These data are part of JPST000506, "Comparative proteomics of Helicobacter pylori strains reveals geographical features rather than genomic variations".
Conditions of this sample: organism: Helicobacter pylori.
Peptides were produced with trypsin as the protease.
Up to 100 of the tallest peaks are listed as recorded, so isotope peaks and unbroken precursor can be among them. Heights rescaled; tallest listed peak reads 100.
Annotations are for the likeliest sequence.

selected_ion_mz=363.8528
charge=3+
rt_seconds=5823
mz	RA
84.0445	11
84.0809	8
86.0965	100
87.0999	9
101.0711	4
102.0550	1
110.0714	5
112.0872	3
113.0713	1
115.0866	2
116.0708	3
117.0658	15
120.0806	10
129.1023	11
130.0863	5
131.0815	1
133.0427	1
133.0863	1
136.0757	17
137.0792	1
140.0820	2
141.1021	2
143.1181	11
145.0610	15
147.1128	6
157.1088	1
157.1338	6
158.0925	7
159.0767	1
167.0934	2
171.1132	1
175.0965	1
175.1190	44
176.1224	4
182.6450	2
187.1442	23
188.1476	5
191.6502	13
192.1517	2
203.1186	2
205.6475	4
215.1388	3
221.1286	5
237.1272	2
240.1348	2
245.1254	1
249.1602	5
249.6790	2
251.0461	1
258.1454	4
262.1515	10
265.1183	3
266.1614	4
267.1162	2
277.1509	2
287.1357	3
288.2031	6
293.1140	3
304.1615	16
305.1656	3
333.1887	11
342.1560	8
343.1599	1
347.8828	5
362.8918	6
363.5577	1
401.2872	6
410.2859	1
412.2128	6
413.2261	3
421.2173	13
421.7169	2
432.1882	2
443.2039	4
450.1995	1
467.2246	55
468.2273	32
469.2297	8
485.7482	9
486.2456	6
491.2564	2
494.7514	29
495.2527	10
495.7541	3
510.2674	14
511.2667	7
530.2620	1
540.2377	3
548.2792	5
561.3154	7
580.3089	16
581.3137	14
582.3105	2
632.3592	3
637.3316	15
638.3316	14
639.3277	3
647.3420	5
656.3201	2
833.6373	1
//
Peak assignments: 175.12 is y1, 262.15 is y2, 333.19 is y3, 491.26 is y5, 548.28 is y6, 647.34 is y7, 421.22 is y8(2+), 494.75 is y9(2+), 443.20 is b3, 656.32 is b6, 157.11 is y1-18, 158.09 is y1-17, 245.13 is y2-17, 237.13 is y5-18(2+), 412.21 is y8-18(2+), 485.75 is y9-18(2+), 221.13 is a2, 287.14 is internal GGTA, 110.07 is imm(H), 112.09 is imm(R-17), 120.08 is imm(F), 176.12 is y1 M+1, 421.72 is y8(2+) M+1, 486.25 is y9-18(2+) M+1, 495.25 is y9(2+) M+1, 495.75 is y9(2+) M+2
Sequences that fit:
1) TFH(cam)VGGTASR (high)
Mods: carbamidomethylation on H3 | Elemental formula: C46H72N16O15 | Monoisotopic mass: 1088.5363 Da | Intensity explained: 26% | Bond coverage: 9 of 9 | Protein: Bifunctional DNA-directed RNA polymerase subunit beta-beta' (rpoBC, O25806) | Protein positions: 2299-2308 | Neutral mass: 1088.537 Da | Residues whose order the peaks leave open: none